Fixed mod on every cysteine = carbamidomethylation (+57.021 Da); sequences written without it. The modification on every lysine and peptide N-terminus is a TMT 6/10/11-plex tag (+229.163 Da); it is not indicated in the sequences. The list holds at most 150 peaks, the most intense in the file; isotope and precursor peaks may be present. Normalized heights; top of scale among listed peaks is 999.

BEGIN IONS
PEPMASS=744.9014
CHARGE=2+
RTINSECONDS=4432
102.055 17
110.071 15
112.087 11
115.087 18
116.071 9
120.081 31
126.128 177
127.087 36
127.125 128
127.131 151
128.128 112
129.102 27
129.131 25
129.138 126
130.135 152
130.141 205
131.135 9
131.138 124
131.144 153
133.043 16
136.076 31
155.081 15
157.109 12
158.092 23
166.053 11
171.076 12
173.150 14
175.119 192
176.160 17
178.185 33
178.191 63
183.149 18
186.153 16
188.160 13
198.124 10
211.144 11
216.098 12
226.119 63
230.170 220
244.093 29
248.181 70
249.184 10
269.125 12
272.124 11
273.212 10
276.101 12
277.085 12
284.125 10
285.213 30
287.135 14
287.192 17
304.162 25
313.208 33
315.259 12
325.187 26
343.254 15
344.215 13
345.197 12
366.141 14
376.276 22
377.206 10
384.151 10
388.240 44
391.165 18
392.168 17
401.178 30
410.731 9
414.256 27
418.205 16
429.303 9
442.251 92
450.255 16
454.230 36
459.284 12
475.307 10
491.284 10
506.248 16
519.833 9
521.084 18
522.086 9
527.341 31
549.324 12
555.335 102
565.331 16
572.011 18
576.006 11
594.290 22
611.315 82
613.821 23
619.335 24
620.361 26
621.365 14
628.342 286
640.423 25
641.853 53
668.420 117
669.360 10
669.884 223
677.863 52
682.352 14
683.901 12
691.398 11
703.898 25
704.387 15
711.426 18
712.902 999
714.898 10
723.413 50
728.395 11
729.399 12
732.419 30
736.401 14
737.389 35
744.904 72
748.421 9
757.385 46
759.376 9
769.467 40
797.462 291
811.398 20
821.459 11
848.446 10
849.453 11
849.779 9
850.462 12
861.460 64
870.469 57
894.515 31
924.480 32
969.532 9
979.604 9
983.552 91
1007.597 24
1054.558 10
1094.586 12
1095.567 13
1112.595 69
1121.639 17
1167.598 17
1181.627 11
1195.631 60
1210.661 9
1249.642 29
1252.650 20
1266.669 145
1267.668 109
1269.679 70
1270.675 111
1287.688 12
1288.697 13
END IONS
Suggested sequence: M[Oxidation]ELLEPLNER
Chance of being right: 0.99
Modifications: oxidation on M1 | Chemical formula: C61[13C]4H110N15[15N]O21S | Monoisotopic mass: 1487.7857 Da | Precursor mass error: +1.7 ppm | Cleavages seen: 8 of 9 | From protein: Spectrin beta chain, non-erythrocytic 1 (SPTBN1, Q01082) | Position in protein: 1468-1477 | Specificity: one end was not made by the enzyme
Annotated peaks: 102.06 = Imm-E; 112.09 = Imm-R-17; 126.13 = reporter; 127.13 = reporter; 127.13 = reporter; 128.13 = reporter; 129.13 = reporter; 129.14 = reporter; 130.14 = reporter; 130.14 = reporter; 131.14 = reporter; 131.14 = reporter; 131.14 = reporter; 157.11 = y(1)-18; 158.09 = y(1)-17; 175.12 = y(1); 230.17 = cleaved tag; 287.14 = y(2)-17; 304.16 = y(2); 325.19 = int(PLN); 377.21 = b(1); 401.18 = y(3)-17; 418.21 = y(3); 442.25 = b(2)-64; 454.23 = int(EPLN); 506.25 = b(2); 555.34 = b(3)-64; 611.32 = y(5)-17; 619.34 = b(3); 628.34 = y(5); 668.42 = b(4)-64; 712.90 = prec-64(2+); 732.42 = b(4); 744.90 = prec(2+); 757.39 = y(6); 797.46 = b(5)-64; 861.46 = b(5); 870.47 = y(7); 894.52 = b(6)-64; 983.55 = y(8); 1007.60 = b(7)-64; 1094.59 = y(9)-18; 1095.57 = y(9)-17; 1112.60 = y(9); 1121.64 = b(8)-64

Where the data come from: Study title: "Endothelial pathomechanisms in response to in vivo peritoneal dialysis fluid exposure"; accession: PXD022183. The sample comes from Homo sapiens. Digestion of the proteins employed trypsin. MS instrument: Q Exactive | fragmentation: HCD.